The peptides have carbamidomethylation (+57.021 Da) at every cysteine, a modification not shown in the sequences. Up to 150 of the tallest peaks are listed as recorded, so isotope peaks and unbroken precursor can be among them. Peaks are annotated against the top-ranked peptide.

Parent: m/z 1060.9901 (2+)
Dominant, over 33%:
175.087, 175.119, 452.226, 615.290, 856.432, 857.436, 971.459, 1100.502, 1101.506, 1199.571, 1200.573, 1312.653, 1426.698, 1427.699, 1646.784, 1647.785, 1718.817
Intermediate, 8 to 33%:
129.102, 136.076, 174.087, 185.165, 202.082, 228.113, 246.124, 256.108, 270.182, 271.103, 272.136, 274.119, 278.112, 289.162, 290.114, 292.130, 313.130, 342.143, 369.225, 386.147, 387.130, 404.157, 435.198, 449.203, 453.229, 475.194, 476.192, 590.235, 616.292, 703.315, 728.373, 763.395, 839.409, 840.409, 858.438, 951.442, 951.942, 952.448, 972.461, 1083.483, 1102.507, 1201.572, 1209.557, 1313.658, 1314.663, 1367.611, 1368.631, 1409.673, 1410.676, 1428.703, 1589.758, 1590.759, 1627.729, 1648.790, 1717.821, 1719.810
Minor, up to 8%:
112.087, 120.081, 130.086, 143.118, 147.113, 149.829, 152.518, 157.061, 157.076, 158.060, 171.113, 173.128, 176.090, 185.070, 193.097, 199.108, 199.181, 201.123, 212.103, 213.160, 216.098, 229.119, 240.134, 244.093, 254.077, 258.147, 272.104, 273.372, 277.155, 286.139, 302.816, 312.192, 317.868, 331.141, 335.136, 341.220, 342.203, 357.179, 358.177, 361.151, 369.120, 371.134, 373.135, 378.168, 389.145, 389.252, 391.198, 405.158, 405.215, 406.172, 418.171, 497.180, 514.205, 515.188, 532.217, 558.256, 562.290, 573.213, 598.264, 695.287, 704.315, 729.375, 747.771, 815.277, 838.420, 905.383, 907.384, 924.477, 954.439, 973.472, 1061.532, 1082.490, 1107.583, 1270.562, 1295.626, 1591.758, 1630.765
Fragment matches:
y1 +R: 175.119
y2 +N: 289.162
y3 +Y: 452.226
y4 +Y: 615.290
y5 +L: 728.373
y6 +Q: 856.432
y7 +D: 971.459
y8 +E: 1100.502
y9 +V: 1199.571
y10 +L: 1312.653
y11 +N: 1426.698
y12 +Y: 1589.758
y13 +G: 1646.784
y14 +A: 1717.821
b2 +NS: 202.082
b3 +W(ox): 404.157
b4 +A: 475.194
b5 +G: 532.217
y2-17: 272.136
y3-17: 435.198
y4-17: 598.264
y6-17: 839.409
y7-17: 954.439
y8-18: 1082.490
y8-17: 1083.483
y10-17: 1295.626
y11-17: 1409.673
y15-18^2: 951.442
b3-18: 386.147
b3-17: 387.130
b5-18: 514.205
b5-17: 515.188
b8-17: 905.383
a2: 174.087
int LV-28: 185.165
int VE-28: 201.123
int LV: 213.160
int DQ-28: 216.098
int VE: 229.119
int DQ: 244.093
int W(ox)A-28: 246.124
int SW(ox)-18: 272.104
int W(ox)A: 274.119
int LY: 277.155
int YN: 278.112
int SW(ox): 290.114
int AGY: 292.130
int W(ox)AG: 331.141
int GYN: 335.136
int LVE: 342.203
int DQL: 357.179
int SW(ox)A: 361.151
int EDQ: 373.135
int YNL: 391.198
int QLY: 405.215
int AGYN: 406.172
int SW(ox)AG: 418.171
imm R-17: 112.087
imm Y: 136.076
b3+i: 405.158
y3+i: 453.229
y4+i: 616.292
y5+i: 729.375
y6-17+i: 840.409
y6+i: 857.436
y6+2i: 858.438
y15-18^2+i: 951.942
y15-18^2+2i: 952.448
y7+i: 972.461
y7+2i: 973.472
y8+i: 1101.506
y8+2i: 1102.507
y9+i: 1200.573
y9+2i: 1201.572
y10+i: 1313.658
y10+2i: 1314.663
y11-17+i: 1410.676
y11+i: 1427.699
y11+2i: 1428.703
y12+i: 1590.759
y12+2i: 1591.758
y13+i: 1647.785
y13+2i: 1648.790
y14+i: 1718.817
y14+2i: 1719.810
Best match: NSW(ox)AGYNLVEDQLYYNR
Reliability: 0.90
Alternative assignments: none in contention
Formula: C95H133N25O31
Share of listed intensity explained: 78%
Backbone bonds with an ion: 15 of 16
Residues whose order the peaks leave open: N1-S2

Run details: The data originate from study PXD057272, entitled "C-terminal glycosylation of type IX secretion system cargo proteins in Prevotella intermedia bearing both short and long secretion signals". Sample species: Prevotella intermedia ATCC 25611 = DSM 20706. Sample details: strain: ATCC 25611; medium: brain-heart infusion and tryptic soy broth with hemin, vitamin K and cysteine; time: 24 h growth. Proteins were proteolysed with trypsin. The peptides were measured on Orbitrap Fusion Lumos.